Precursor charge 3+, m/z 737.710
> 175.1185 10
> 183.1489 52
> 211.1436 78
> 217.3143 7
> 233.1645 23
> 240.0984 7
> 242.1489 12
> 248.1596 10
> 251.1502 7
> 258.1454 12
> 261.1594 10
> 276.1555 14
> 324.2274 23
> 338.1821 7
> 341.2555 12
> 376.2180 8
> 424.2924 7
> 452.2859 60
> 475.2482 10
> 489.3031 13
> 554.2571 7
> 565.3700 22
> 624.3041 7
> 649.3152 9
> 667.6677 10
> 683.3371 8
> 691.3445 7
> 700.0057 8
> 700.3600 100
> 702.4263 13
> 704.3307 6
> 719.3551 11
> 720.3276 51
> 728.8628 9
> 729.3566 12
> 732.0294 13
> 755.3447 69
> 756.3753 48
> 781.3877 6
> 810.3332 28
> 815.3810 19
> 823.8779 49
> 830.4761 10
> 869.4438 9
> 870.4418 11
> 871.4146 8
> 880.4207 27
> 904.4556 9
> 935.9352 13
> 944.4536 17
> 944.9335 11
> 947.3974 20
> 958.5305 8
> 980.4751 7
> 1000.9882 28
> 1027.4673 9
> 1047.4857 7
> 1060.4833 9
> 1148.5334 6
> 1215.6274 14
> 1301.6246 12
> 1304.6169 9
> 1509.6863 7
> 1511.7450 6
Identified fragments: 276.1555 = y2 +EK; 475.2482 = y4 +AQ; 700.3600 = y6 +PQ; 815.3810 = y7 +D; 1027.4673 = y9 +PD; 649.3152 = y11++ +RN; 1509.6863 = y13 +PD; 755.3447 = y13++; 823.8779 = y14++ +H; 880.4207 = y15++ +L; 944.4536 = y16++ +Q; 1000.9882 = y17++ +L; 691.3445 = y18+++ +A; 211.1436 = b2 +[Delta:H(2)C(2)]-LA; 324.2274 = b3 +L; 452.2859 = b4 +Q; 565.3700 = b5 +L; 702.4263 = b6 +H; 1511.7450 = b13; 756.3753 = b13++; 904.4556 = b16++ +PQA; 258.1454 = y2-H2O; 683.3371 = y6-NH3; 871.4146 = y15-H2O++; 935.9352 = y16-NH3++; 183.1489 = a2; 424.2924 = a4; 732.0294 = p-NH3+++; 242.1489 = internal LQ; 251.1502 = internal LH; 554.2571 = internal PQAQE
Call: [Delta:H(2)C(2)]-LALQLHPDRNPDDPQAQEK
ID confidence: fairly confident, 85%
Alternative assignments: other, doubtful, 15%
Modifications: an acetaldehyde adduct on the N-terminus
Intensity explained: 66%
Bond coverage: 13 of 18
Source protein: DnaJ homolog subfamily B member 11 (Dnajb11, Q99KV1)
Neutral mass: 2210.108 Da
Residues whose order the peaks leave open: P7-D8, R9-N10, P11-D12, P14-Q15, E18-K19

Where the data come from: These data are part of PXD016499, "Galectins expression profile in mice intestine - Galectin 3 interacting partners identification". Organism: Mus musculus. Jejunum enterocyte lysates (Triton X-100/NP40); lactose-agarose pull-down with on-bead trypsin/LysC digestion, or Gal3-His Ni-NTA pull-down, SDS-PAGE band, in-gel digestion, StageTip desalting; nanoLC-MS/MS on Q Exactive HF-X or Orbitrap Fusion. Conditions of this sample: strain: C57BL/6; material: jejunum enterocytes. Digestion: trypsin. Fragmentation method: HCD.